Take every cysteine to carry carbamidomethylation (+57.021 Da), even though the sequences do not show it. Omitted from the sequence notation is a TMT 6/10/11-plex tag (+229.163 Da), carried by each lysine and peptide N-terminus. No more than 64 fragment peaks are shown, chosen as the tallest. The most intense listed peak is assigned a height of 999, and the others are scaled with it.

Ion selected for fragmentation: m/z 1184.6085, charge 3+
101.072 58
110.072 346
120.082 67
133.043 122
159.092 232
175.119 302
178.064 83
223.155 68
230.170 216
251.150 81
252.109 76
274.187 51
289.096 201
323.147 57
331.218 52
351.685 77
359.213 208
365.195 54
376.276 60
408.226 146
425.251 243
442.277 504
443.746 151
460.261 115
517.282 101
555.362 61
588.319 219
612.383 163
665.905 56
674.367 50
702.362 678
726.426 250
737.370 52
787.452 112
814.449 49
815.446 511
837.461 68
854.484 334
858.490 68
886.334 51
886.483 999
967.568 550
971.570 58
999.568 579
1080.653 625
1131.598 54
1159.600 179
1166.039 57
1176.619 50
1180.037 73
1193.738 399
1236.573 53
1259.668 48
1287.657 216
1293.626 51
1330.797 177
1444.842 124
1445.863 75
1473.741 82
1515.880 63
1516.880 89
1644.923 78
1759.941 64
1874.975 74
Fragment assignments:
175.119 y1
274.187 y2
442.277 y4
555.362 y5
612.383 y6
726.426 y7
854.484 y8
967.568 y9
1080.653 y10
1193.738 y11
1330.797 y12
665.905 y12++
1444.842 y13
1515.880 y14
1644.923 y15
1759.941 y16
1874.975 y17
359.213 b1
460.261 b2
517.282 b3
588.319 b4
702.362 b5
815.446 b6
886.483 b7
999.568 b8
1159.600 b9
1287.657 b10
1473.741 b11
1180.037 b19++
1236.573 b20++
425.251 y4-NH3
837.461 y8-NH3
814.449 y15-NH3++
331.218 a1
674.367 a5
787.452 a6
858.490 a7
971.570 a8
1131.598 a9
1259.668 a10
223.155 internal-HL-CO
251.150 internal-HL
252.109 internal-NH
289.096 internal-CQ
323.147 internal-ANH
365.195 internal-NHL
101.072 imm Q
110.072 imm H
120.082 imm F
133.043 imm C(cam)
159.092 imm W
230.170 whole tag
1516.880 y14 13C
Assignment: ETGANLAICQWGFDDEANHLLLQNGLPAVR, probability 99%
Molecular formula: C153[13C]4H244N43[15N]O48S
Bonds covered: 27 of 29
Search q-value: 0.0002
Source protein: T-complex protein 1 subunit epsilon (Cct5, Q68FQ0)
Position in protein: 294-323
Neutral mass: 3550.804 Da

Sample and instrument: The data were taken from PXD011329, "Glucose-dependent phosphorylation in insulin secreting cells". The sample originates from Rattus norvegicus. Sample details: strain: INS-1E; material: cell lysate; medium: Krebs-Ringer bicarbonate HEPES buffer; extract: TiO2 phosphopeptide-enriched; multiplexed conditions: high glucose 16.7 mM and low glucose 2.5 mM at 5, 30 and 60 min. Digested with trypsin. Measurements were performed with LTQ Orbitrap Elite as the instrument.